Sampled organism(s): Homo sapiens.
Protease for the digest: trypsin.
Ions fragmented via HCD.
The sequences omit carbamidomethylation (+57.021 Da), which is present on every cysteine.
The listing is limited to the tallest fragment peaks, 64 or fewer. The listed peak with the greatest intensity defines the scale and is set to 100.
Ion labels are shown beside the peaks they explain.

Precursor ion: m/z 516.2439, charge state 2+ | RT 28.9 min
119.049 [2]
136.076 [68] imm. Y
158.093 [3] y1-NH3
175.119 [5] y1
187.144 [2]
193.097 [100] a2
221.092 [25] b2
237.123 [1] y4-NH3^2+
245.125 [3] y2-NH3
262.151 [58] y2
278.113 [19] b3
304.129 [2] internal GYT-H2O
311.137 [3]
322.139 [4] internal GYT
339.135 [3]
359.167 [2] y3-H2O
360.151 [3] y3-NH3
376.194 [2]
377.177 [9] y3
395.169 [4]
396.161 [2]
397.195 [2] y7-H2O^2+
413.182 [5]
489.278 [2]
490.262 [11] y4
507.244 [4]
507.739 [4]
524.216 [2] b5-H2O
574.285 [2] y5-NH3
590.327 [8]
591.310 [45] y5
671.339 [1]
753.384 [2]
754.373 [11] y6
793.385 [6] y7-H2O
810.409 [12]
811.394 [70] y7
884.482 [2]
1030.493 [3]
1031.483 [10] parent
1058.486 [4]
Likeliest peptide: GYGYTIN[Deamidated]SR - 0.99
Calculated mass: 1030.4720 Da | Matched intensity: 87% | Cleavages seen: 7 of 8 | Protein match: Multiple inositol polyphosphate phosphatase 1 (MINPP1, Q9UNW1) | Position in protein: 326-334 | Organism: Homo sapiens